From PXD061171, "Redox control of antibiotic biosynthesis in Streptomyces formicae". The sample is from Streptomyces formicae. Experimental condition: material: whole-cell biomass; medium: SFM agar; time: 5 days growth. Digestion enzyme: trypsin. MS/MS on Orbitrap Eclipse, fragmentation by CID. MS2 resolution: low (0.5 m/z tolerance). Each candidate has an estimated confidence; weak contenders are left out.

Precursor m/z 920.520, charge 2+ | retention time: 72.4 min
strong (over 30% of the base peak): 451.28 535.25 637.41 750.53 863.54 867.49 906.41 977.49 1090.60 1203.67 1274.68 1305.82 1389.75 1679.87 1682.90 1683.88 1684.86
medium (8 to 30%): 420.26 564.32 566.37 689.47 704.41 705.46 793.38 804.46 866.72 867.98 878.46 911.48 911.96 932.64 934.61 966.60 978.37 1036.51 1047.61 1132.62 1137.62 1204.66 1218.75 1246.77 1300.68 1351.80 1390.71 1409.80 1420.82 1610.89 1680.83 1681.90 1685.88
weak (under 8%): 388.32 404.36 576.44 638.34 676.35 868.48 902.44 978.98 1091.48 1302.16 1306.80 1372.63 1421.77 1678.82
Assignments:
y(1) +K(tmtpro): 451.28
y(2) +D: 566.37
y(3) +A: 637.41
y(4) +I: 750.53
y(5) +L: 863.54
y(6) +A: 934.61
y(7) +L: 1047.61
y(9) +GN: 1218.75
y(10) +S: 1305.82
y(11) +D: 1420.82
b(1) +(tmtpro)-D: 420.26
b(2) +D: 535.25
b(5) +SGN: 793.38
b(6) +L: 906.41
b(7) +A: 977.49
b(8) +L: 1090.60
b(9) +I: 1203.67
b(10) +A: 1274.68
b(11) +D: 1389.75
b(11)-NH3: 1372.63
a(6): 878.46
parent-H2O(2+): 911.48
y(3)+i: 638.34
b(7)+i: 978.37
b(8)+i: 1091.48
b(9)+i: 1204.66
y(10)+i: 1306.80
b(11)+i: 1390.71
y(11)+i: 1421.77
Match: (tmtpro)-DDSGNLALIADK(tmtpro)
Probability correct: 99%
Chemical formula: C67[13C]14H136N16[15N]4O27; Cleavages seen: 10 of 11; Source protein: ThiJ/PfpI family protein (KY5_7117, A0A291QL09); Location: 43-54; Protein's organism: Streptomyces formicae